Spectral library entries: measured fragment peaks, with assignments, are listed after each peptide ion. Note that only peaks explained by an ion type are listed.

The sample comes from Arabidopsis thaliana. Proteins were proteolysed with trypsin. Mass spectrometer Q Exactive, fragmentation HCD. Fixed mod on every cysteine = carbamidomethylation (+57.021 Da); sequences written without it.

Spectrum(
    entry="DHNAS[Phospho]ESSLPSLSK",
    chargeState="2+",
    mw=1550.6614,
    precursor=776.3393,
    x=np.array([216.134,225.098,234.145,235.083,253.093,347.229,349.125,367.136,385.209,434.262,438.173,507.195,513.303,531.314,636.236,644.398,669.836,727.350,731.431,767.333,767.831,803.238,818.461,821.250,890.267,923.383,947.505,1003.350,1016.525,1021.361,1087.562,1114.502,1185.540,1201.606,1299.582]),
    height=np.array([2,6,18,2,46,4,3,12,3,4,9,4,3,49,5,5,7,100,4,14,18,2,8,2,3,8,5,14,7,8,10,5,3,19,8]),
    ion=["y2-18","a2","y2","b2-18","b2","y3","b3-18","b3","int SSLP","y4","b4","b5-98","y5-18","y5","b6-98","y6","y13-98^2+","p-98^2+","y7","p-18^2+","p-17^2+","b7-18","y8","b7","b8-18","b9-98","y9","b9-18","y10-98","b9","y11-98","y10","y11","y12-98","y12"]
)
Confidence: 0.99

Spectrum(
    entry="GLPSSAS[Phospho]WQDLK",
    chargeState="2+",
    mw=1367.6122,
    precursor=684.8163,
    x=np.array([143.118,147.113,157.097,167.081,171.113,185.092,254.113,260.197,268.166,272.124,343.161,375.224,503.283,550.772,590.756,599.760,689.362,758.382,829.421,856.361,916.451,927.396,1003.484,1014.430,1100.536,1101.465,1198.514]),
    height=np.array([23,8,6,2,9,9,3,12,1,2,2,4,2,66,4,100,4,6,6,3,11,2,12,6,9,6,8]),
    ion=["a2","y1","int PS-28","int PS-18","b2","int PS","int PSS-18","y2","b3","int PSS","int PSSA","y3","y4","y10-98^2+","y10-18^2+","y10^2+","y5","y6-98","y7-98","y6","y8-98","y7","y9-98","y8","y10-98","y9","y10"]
)
Confidence: 0.99